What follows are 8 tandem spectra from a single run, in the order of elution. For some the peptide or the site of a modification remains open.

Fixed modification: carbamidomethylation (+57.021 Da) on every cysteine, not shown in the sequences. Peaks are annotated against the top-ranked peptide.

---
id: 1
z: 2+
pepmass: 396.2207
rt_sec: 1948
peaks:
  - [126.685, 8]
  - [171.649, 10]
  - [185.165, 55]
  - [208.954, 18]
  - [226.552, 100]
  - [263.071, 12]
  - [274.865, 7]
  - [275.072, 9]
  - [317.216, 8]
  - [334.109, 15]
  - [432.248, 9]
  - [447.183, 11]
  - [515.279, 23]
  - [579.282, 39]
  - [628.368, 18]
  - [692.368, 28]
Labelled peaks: 317.22 [y3], 432.25 [y4], 579.28 [y5], 692.37 [y6], 515.28 [y5-CH4SO], 628.37 [y6-CH4SO], 185.17 [a2], 334.11 [int(M[Oxidation]DA)]
First choice: VLM[Oxidation]DAVK
Match confidence: 0.99
Theoretical neutral mass: 790.4259 Da; Precursor error: +1.2 ppm; Intensity explained: 53%

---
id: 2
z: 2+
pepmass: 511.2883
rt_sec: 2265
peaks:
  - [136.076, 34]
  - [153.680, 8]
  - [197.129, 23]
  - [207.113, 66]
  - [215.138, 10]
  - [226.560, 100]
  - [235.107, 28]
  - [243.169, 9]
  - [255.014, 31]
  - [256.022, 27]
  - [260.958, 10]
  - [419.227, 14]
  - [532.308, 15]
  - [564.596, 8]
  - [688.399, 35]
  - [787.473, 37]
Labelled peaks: 419.23 [y5], 532.31 [y6], 688.40 [y8], 787.47 [y9], 235.11 [b2], 207.11 [a2], 136.08 [imm(Y)]
First choice: AYVGVLSGGAK
Match confidence: 0.90
Theoretical neutral mass: 1020.5604 Da; Precursor error: +1.6 ppm; Intensity explained: 50%

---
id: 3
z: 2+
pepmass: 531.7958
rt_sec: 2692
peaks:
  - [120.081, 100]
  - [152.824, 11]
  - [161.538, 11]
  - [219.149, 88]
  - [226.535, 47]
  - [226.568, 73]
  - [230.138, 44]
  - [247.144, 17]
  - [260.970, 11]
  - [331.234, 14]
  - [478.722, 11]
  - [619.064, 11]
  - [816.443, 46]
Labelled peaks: 331.23 [y3], 816.44 [y8], 247.14 [b2], 219.15 [a2], 120.08 [imm(F)]
First choice: FVEAGVEIAK
Match confidence: 0.60

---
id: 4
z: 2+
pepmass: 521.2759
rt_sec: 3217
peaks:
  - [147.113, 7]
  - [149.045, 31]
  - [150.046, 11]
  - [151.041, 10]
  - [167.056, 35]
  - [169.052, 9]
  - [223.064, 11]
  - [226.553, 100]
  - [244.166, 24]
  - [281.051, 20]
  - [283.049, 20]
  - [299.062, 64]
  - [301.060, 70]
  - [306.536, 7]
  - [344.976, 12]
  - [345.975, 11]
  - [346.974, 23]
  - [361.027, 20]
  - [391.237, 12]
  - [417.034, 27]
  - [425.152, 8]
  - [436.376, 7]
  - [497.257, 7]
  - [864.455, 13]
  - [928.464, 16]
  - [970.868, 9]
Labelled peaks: 147.11 [y1], 244.17 [y2], 391.24 [y3], 928.46 [y8]
First choice: LGGM[Oxidation]YIFPK
Match confidence: 0.85
Theoretical neutral mass: 1040.5365 Da; Precursor error: +0.7 ppm; Intensity explained: 10%

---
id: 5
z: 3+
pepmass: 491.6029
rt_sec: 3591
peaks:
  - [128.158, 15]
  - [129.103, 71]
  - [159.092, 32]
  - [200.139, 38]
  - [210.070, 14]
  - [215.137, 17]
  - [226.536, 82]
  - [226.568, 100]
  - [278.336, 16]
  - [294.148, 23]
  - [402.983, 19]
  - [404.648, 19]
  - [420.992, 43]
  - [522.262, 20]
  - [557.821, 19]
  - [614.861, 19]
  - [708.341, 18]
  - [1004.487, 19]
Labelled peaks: 294.15 [y2], 522.26 [y4], 708.34 [y5], 1004.49 [y8], 129.10 [y1-H2O], 200.14 [a2], 159.09 [imm(W)]
First choice: NIKLPQAWDIM[Oxidation]K
Match confidence: 0.90
Theoretical neutral mass: 1471.7857 Da; Precursor error: +0.8 ppm; Intensity explained: 38%

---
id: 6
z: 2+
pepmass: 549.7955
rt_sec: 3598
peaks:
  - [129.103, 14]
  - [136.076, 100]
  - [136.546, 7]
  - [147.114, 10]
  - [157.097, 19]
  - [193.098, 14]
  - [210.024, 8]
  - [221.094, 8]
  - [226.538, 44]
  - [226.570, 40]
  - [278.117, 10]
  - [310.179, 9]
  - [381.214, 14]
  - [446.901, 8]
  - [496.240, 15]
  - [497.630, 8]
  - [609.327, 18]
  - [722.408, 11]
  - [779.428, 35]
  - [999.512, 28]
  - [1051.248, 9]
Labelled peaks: 147.11 [y1], 310.18 [y2], 381.21 [y3], 496.24 [y4], 609.33 [y5], 722.41 [y6], 779.43 [y7], 999.51 [y9], 157.10 [b2], 129.10 [a2], 193.10 [int(GY-CO)], 221.09 [int(GY)], 136.08 [imm(Y)]
First choice: VGYGLIDAYK
Match confidence: 0.99
Theoretical neutral mass: 1097.5757 Da; Precursor error: +0.7 ppm; Intensity explained: 69%

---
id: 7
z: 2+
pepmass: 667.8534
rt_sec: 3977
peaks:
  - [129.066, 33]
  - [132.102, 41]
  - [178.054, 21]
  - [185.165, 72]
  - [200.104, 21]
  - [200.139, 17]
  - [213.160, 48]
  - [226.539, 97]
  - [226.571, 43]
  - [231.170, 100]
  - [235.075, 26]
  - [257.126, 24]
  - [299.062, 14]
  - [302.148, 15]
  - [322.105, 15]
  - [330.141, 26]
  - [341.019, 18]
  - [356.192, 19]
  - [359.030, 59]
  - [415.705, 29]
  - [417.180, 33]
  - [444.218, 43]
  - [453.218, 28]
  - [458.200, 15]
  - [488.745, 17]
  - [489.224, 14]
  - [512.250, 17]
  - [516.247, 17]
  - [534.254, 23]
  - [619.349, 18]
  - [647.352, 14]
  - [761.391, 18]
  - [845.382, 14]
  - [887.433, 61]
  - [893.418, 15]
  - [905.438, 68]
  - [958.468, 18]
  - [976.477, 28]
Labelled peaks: 132.10 [y1], 231.17 [y2], 213.16 [b2], 534.25 [b5], 761.39 [b8], 905.44 [b10], 976.48 [b11], 516.25 [b5-H2O], 887.43 [b10-H2O], 958.47 [b11-H2O], 185.17 [a2], 129.07 [int(GA)], 200.10 [int(AQ)], 235.08 [int(SM[Oxidation])], 257.13 [int(GAQ)], 322.11 [int(SM[Oxidation]S)], 356.19 [int(GAQV)]
First choice: IVSM[Oxidation]SLGGSGAQVL
Match confidence: 0.99
Theoretical neutral mass: 1333.6912 Da; Precursor error: +0.8 ppm; Intensity explained: 53%

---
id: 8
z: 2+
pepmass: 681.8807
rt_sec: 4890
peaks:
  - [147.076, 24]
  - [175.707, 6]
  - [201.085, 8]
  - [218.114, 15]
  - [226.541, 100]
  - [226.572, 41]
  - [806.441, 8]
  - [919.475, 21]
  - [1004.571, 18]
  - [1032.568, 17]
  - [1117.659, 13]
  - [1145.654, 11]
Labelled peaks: 147.08 [y1], 218.11 [y2], 919.48 [b8], 1032.57 [b9], 1145.65 [b10], 201.09 [y2-NH3], 1004.57 [a9], 1117.66 [a10]
First choice: RPYGAFLNIIAQ
Match confidence: 0.90
Theoretical neutral mass: 1361.7456 Da; Precursor error: +0.9 ppm; Intensity explained: 45%

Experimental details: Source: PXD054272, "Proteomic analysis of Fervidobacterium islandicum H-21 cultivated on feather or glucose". The sample was obtained from Fervidobacterium islandicum. The study asks which enzymes the thermophilic anaerobe Fervidobacterium islandicum H-21 uses to degrade feather keratin. Cells were grown with chicken feather or glucose as sole carbon source, and the cellular proteome and exoproteome were compared by label-free shotgun proteomics. Experimental condition: strain: H-21; genome: CP126499. Protein digestion was performed with trypsin. The experiment used Orbitrap Exploris 480 as its mass spectrometer.